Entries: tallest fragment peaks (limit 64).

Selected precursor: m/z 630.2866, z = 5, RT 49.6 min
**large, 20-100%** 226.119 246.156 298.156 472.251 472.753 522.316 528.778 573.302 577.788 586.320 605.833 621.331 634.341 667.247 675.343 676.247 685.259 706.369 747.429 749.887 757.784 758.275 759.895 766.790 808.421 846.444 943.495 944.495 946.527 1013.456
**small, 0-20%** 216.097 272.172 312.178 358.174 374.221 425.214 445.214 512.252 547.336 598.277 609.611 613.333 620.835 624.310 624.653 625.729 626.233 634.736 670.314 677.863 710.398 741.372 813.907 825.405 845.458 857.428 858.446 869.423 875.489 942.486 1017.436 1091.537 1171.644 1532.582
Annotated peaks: 312.178 -> y2 +HR; 522.316 -> y4 +PI; 747.429 -> y6 +PQ; 374.221 -> y6²⁺; 875.489 -> y7 +Q; 946.527 -> y8 +A; 1171.644 -> y10 +PQ; 586.320 -> y10²⁺; 759.895 -> y13²⁺ +PYS; 808.421 -> y14²⁺ +P; 634.736 -> b11²⁺; 685.259 -> b12²⁺ +T; 1532.582 -> b13 +Y; 766.790 -> b13²⁺; 620.835 -> y11-H2O²⁺; 621.331 -> y11-NH3²⁺; 625.729 -> b11-H2O²⁺; 676.247 -> b12-H2O²⁺; 757.784 -> b13-H2O²⁺; 758.275 -> b13-NH3²⁺; 425.214 -> internal-PQAQ; 626.233 -> b11-H2O²⁺ M+1
Interpretation: EDSSGM[Oxidation]HHENQTYPPYSPQAQPQPIHR
Assignment confidence: 0.90
Modifications: oxidation on M6 | Theoretical neutral mass: 3146.3901 Da | Explained intensity: 41% | Protein: Tight junction protein 1 (TJP1, Q07157) | Species: Homo sapiens | Order not fixed by the main ion series: E1-Q11, P15-S17, P18-Q19, P22-Q23, P24-I25, H26-R27

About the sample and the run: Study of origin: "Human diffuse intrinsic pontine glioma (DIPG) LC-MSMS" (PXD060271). Organism: Homo sapiens. Protease used: trypsin. Acquisition: HCD on Q Exactive HF.